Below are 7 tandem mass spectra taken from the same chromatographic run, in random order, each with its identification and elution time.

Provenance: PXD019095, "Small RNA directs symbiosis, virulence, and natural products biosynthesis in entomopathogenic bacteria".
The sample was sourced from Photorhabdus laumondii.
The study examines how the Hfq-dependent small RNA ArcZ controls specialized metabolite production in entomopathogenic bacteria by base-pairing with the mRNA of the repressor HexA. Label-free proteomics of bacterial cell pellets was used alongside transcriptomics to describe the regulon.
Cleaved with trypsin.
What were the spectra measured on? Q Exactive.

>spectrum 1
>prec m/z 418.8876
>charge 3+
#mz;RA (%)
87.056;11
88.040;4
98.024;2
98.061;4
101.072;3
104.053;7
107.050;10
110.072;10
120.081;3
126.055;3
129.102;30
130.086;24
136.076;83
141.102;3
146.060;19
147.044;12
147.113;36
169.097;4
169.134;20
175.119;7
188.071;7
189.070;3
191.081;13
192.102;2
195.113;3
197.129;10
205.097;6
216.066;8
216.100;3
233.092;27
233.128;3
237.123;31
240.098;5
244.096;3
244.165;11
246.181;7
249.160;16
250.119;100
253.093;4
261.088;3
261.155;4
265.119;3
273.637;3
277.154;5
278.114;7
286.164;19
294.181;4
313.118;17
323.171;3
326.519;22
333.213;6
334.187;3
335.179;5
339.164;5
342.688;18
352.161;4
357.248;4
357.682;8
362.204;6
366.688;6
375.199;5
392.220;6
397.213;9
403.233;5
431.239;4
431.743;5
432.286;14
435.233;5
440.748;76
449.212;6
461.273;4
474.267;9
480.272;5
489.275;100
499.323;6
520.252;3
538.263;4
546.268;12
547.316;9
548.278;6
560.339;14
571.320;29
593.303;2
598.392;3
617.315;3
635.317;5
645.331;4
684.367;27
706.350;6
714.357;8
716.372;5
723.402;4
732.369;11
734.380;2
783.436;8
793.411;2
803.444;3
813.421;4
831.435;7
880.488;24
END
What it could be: {"NYPPVHDVSVK": "confident, 99%"}
Assigned peaks: 87.056 (a1) | 88.040 (imm(D)) | 110.072 (imm(H)) | 129.102 (y1-H2O) | 130.086 (y1-NH3) | 136.076 (imm(Y)) | 147.113 (y1) | 169.134 (PV-CO internal) | 195.113 (PP internal) | 197.129 (PV internal) | 246.181 (y2) | 250.119 (a2) | 253.093 (HD internal) | 261.088 (b2-NH3) | 278.114 (b2) | 294.181 (PPV internal) | 326.519 (y9³⁺) | 333.213 (y3) | 334.187 (PVH internal) | 342.688 (y6²⁺) | 352.161 (VHD internal) | 392.220 (y7²⁺) | 431.239 (PPVH internal) | 431.743 (y8-H2O²⁺) | 432.286 (y4) | 440.748 (y8²⁺) | 449.212 (PVHD internal) | 480.272 (y9-H2O²⁺) | 489.275 (y9²⁺) | 546.268 (PPVHD internal) | 548.278 (PVHDV internal) | 635.317 (PVHDVS internal) | 645.331 (PPVHDV internal) | 684.367 (y6) | 783.436 (y7) | 880.488 (y8)
Recorded at 20.1 min

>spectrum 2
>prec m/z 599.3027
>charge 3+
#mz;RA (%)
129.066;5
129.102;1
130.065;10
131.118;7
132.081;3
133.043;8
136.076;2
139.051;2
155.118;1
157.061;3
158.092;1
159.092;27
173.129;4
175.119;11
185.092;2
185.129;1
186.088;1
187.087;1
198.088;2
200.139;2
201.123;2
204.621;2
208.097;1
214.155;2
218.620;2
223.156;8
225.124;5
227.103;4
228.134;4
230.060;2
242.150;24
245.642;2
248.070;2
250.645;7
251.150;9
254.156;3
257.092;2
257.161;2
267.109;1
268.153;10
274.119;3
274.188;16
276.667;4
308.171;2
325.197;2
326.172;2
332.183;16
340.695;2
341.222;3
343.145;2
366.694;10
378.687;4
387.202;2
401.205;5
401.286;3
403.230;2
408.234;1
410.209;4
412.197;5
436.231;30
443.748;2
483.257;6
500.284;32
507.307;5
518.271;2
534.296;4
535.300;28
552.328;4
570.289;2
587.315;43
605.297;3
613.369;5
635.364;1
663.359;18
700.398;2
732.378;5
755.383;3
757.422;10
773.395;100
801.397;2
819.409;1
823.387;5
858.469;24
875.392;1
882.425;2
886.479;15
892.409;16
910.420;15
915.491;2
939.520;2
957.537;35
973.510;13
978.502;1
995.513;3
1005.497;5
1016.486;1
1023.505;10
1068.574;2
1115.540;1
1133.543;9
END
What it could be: {"HIGQVQC[Carbamidomethyl]SIWSPEVR": "confident, 99%"}
Assigned peaks: 133.043 (imm(C(cam))) | 158.092 (y1-NH3) | 159.092 (imm(W)) | 173.129 (SI-CO internal) | 175.119 (y1) | 185.092 (SP internal) | 186.088 (GQ internal) | 200.139 (QV-CO internal) | 201.123 (SI internal) | 218.620 (b4²⁺) | 223.156 (a2) | 227.103 (PE internal) | 228.134 (QV internal) | 230.060 (C[Carbamidomethyl]S-H2O internal) | 248.070 (C[Carbamidomethyl]S internal) | 250.645 (y4²⁺) | 251.150 (b2) | 257.161 (y2-NH3) | 268.153 (b5²⁺) | 274.119 (WS internal) | 274.188 (y2) | 308.171 (b3) | 326.172 (PEV internal) | 332.183 (b6²⁺) | 378.687 (y6-NH3²⁺) | 387.202 (y6²⁺) | 403.230 (y3) | 408.234 (a4) | 412.197 (b7²⁺) | 436.231 (b4) | 443.748 (y7²⁺) | 483.257 (y4-NH3) | 500.284 (y4) | 507.307 (a5) | 518.271 (b5-NH3) | 535.300 (b5) | 570.289 (y5-NH3) | 587.315 (y5) | 605.297 (b10²⁺) | 635.364 (a6) | 663.359 (b6) | 755.383 (y6-H2O) | 773.395 (y6) | 823.387 (b7) | 882.425 (a8) | 886.479 (y7) | 892.409 (b8-H2O) | 910.420 (b8) | 973.510 (y8) | 995.513 (a9) | 1005.497 (b9-H2O) | 1023.505 (b9) | 1115.540 (y9-H2O) | 1133.543 (y9)
Recorded at 37.1 min

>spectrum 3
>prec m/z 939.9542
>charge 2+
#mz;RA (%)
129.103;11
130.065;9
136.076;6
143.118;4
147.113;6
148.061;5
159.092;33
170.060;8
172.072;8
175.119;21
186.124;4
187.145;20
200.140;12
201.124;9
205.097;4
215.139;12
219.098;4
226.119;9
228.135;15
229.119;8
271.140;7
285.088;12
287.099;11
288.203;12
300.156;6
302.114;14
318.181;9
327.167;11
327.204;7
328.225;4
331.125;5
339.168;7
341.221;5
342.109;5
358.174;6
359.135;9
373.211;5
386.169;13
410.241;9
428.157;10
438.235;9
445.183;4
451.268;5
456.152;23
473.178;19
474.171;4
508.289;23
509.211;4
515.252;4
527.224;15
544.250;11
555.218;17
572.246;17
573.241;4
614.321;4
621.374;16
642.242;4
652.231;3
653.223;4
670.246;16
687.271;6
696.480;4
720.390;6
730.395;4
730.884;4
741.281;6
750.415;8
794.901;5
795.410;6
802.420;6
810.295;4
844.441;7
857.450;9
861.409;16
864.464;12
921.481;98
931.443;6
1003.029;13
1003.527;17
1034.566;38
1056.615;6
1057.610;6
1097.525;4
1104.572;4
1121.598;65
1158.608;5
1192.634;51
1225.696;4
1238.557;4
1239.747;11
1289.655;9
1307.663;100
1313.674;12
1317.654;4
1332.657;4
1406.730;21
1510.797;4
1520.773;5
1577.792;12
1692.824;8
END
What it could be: {"WDGNVDASIGNELGYLR": "confident, 99%"}
Assigned peaks: 136.076 (imm(Y)) | 159.092 (imm(W)) | 172.072 (GN internal) | 175.119 (y1) | 201.124 (SI internal) | 271.140 (GNV internal) | 287.099 (DGN internal) | 288.203 (y2) | 300.156 (ELG internal) | 302.114 (b2) | 359.135 (b3) | 386.169 (DGNV internal) | 445.183 (a4) | 451.268 (y3) | 456.152 (b4-NH3) | 473.178 (b4) | 508.289 (y4) | 544.250 (a5) | 555.218 (b5-NH3) | 572.246 (b5) | 573.241 (b5 isotope) | 621.374 (y5) | 670.246 (b6-NH3) | 687.271 (b6) | 741.281 (b7-NH3) | 750.415 (y6) | 864.464 (y7) | 921.481 (y8) | 931.443 (prec-NH3²⁺) | 1034.566 (y9) | 1104.572 (y10-NH3) | 1121.598 (y10) | 1192.634 (y11) | 1289.655 (y12-H2O) | 1307.663 (y12) | 1406.730 (y13) | 1520.773 (y14) | 1577.792 (y15) | 1692.824 (y16)
Recorded at 58.1 min

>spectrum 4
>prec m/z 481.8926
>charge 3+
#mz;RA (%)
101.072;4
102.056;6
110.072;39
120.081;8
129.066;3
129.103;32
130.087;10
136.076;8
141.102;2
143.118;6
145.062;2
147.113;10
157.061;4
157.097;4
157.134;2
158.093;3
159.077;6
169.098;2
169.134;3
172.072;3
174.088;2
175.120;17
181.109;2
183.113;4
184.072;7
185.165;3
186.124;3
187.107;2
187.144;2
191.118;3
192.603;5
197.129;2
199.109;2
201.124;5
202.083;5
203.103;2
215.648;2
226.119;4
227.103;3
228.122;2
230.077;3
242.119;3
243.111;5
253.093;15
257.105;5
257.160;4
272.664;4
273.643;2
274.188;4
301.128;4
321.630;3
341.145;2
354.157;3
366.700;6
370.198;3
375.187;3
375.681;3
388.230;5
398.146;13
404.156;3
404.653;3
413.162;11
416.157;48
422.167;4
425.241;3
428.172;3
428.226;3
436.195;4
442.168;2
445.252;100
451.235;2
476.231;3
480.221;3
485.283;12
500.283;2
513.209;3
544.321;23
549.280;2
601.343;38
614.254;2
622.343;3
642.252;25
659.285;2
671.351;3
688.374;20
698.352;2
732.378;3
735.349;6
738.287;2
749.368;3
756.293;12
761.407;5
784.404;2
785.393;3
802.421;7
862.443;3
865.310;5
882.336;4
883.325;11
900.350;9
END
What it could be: {"HDYPENSGVGNVR": "confident, 99%"}
Assigned peaks: 102.056 (imm(E)) | 110.072 (imm(H)) | 129.103 (GV-CO internal) | 136.076 (imm(Y)) | 145.062 (SG internal) | 157.097 (GV internal) | 158.093 (y1-NH3) | 172.072 (GN internal) | 174.088 (NS-CO internal) | 175.120 (y1) | 184.072 (NS-H2O internal) | 199.109 (PE-CO internal) | 202.083 (NS internal) | 227.103 (PE internal) | 253.093 (b2) | 257.105 (b4²⁺) | 257.160 (y2-NH3) | 272.664 (y5²⁺) | 274.188 (y2) | 321.630 (b5²⁺) | 341.145 (PEN internal) | 388.230 (y3) | 398.146 (b3-H2O) | 413.162 (b7-H2O²⁺) | 416.157 (b3) | 422.167 (b7²⁺) | 428.172 (PENS internal) | 428.226 (y4-NH3) | 442.168 (b8-NH3²⁺) | 445.252 (y4) | 513.209 (b4) | 544.321 (y5) | 601.343 (y6) | 614.254 (a5) | 642.252 (b5) | 671.351 (y7-NH3) | 688.374 (y7) | 738.287 (b6-H2O) | 756.293 (b6) | 784.404 (y8-H2O) | 785.393 (y8-NH3) | 802.421 (y8) | 882.336 (b8-H2O) | 883.325 (b8-NH3) | 900.350 (b8)
Recorded at 15.3 min

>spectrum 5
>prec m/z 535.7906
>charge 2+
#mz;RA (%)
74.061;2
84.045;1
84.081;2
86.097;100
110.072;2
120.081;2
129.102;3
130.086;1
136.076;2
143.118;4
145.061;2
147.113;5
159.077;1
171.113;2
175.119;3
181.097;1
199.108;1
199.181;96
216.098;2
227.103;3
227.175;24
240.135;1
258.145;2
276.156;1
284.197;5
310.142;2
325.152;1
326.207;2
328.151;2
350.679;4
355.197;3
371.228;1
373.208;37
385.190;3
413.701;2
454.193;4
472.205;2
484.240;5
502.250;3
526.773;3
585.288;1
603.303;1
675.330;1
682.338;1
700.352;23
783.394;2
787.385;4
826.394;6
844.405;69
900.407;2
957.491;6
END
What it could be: {"LIGSPTEPEK": "confident, 99%"}
Assigned peaks: 74.061 (imm(T)) | 84.045 (imm(E-H2O)) | 84.081 (imm(K-NH3)) | 86.097 (imm(L/I)) | 129.102 (y1-H2O) | 130.086 (y1-NH3) | 143.118 (IG-CO internal) | 145.061 (GS internal) | 147.113 (y1) | 171.113 (IG internal) | 181.097 (PT-H2O internal) | 199.108 (PT internal) | 199.181 (a2) | 227.103 (EP internal) | 227.175 (b2) | 258.145 (y2-H2O) | 276.156 (y2) | 284.197 (b3) | 310.142 (PTE-H2O internal) | 328.151 (PTE internal) | 350.679 (y6²⁺) | 355.197 (y3-H2O) | 371.228 (b4) | 373.208 (y3) | 385.190 (y7-H2O²⁺) | 413.701 (y8-H2O²⁺) | 484.240 (y4-H2O) | 502.250 (y4) | 585.288 (y5-H2O) | 603.303 (y5) | 682.338 (y6-H2O) | 700.352 (y6) | 787.385 (y7) | 826.394 (y8-H2O) | 844.405 (y8) | 957.491 (y9)
Recorded at 19.2 min

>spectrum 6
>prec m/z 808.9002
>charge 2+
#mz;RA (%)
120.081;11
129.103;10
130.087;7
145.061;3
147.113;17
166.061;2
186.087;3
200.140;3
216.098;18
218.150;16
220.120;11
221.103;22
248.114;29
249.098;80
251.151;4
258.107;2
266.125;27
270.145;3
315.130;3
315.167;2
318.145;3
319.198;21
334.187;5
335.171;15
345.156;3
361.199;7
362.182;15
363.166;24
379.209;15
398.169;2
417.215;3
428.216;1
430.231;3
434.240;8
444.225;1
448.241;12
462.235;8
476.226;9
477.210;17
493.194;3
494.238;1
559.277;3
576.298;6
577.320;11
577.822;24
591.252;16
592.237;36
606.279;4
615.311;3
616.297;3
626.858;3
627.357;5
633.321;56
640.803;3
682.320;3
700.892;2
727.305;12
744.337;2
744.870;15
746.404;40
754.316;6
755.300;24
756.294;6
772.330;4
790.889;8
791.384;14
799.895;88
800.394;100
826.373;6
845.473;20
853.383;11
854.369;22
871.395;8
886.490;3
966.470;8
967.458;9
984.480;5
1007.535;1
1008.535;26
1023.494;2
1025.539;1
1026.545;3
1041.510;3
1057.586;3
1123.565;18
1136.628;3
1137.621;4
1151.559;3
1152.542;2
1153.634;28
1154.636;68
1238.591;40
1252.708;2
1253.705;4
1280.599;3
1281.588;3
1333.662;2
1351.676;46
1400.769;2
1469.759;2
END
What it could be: {"QHLDDYVIGQETAK": "confident, 99%"}
Assigned peaks: 129.103 (y1-H2O) | 130.087 (y1-NH3) | 147.113 (y1) | 186.087 (GQ internal) | 200.140 (y2-H2O) | 218.150 (y2) | 248.114 (b2-H2O) | 249.098 (b2-NH3) | 251.151 (HL internal) | 258.107 (QE internal) | 266.125 (b2) | 315.130 (GQE internal) | 319.198 (y3) | 361.199 (b3-H2O) | 362.182 (b3-NH3) | 379.209 (b3) | 428.216 (IGQE internal) | 430.231 (y4-H2O) | 448.241 (y4) | 476.226 (b4-H2O) | 477.210 (b4-NH3) | 493.194 (DDYV internal) | 494.238 (b4) | 559.277 (y5-NH3) | 576.298 (y5) | 591.252 (b5-H2O) | 592.237 (b5-NH3) | 615.311 (y6-H2O) | 616.297 (y6-NH3) | 633.321 (y6) | 640.803 (b11-H2O²⁺) | 744.337 (a6) | 744.870 (y13²⁺) | 746.404 (y7) | 754.316 (b6-H2O) | 755.300 (b6-NH3) | 756.294 (b6-NH3 isotope) | 772.330 (b6) | 799.895 (prec-H2O²⁺) | 800.394 (prec-NH3²⁺) | 845.473 (y8) | 853.383 (b7-H2O) | 854.369 (b7-NH3) | 871.395 (b7) | 966.470 (b8-H2O) | 967.458 (b8-NH3) | 984.480 (b8) | 1008.535 (y9) | 1023.494 (b9-H2O) | 1041.510 (b9) | 1123.565 (y10) | 1151.559 (b10-H2O) | 1152.542 (b10-NH3) | 1238.591 (y11) | 1280.599 (b11-H2O) | 1281.588 (b11-NH3) | 1333.662 (y12-H2O) | 1351.676 (y12)
Probably co-isolated: SGAFVPGIRPGEQTAK (2+), giving 145.061 (b2) | 216.098 (b3) | 363.166 (b4) | 462.235 (b5) | 1153.634 (y11) | 1252.708 (y12)
Recorded at 26.5 min

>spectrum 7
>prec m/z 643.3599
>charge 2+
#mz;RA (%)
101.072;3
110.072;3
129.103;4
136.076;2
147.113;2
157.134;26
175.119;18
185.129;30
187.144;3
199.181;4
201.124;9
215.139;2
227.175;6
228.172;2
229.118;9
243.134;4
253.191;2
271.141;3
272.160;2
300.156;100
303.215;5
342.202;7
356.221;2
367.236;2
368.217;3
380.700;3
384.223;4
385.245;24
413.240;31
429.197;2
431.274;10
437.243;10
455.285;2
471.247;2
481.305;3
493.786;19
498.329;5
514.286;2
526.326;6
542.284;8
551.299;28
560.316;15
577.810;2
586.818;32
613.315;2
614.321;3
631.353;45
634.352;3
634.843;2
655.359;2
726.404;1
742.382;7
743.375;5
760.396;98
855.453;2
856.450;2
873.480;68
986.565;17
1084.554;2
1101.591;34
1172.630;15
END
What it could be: {"IADLLEAEQKR": "confident, 99%"}
Assigned peaks: 101.072 (imm(Q)) | 157.134 (a2) | 175.119 (y1) | 185.129 (b2) | 199.181 (LL-CO internal) | 201.124 (DL-CO internal) | 215.139 (LE-CO internal) | 227.175 (LL internal) | 229.118 (DL internal) | 243.134 (LE internal) | 272.160 (a3) | 300.156 (b3) | 303.215 (y2) | 342.202 (DLL internal) | 356.221 (LLE internal) | 380.700 (y6²⁺) | 385.245 (a4) | 413.240 (b4) | 431.274 (y3) | 437.243 (y7²⁺) | 471.247 (DLLE internal) | 493.786 (y8²⁺) | 498.329 (a5) | 526.326 (b5) | 551.299 (y9²⁺) | 560.316 (y4) | 577.810 (y10-H2O²⁺) | 586.818 (y10²⁺) | 614.321 (y5-NH3) | 631.353 (y5) | 634.352 (prec-H2O²⁺) | 634.843 (prec-NH3²⁺) | 726.404 (b7) | 742.382 (y6-H2O) | 743.375 (y6-NH3) | 760.396 (y6) | 855.453 (b8) | 856.450 (y7-NH3) | 873.480 (y7) | 986.565 (y8) | 1084.554 (y9-NH3) | 1101.591 (y9) | 1172.630 (y10)
Recorded at 27.1 min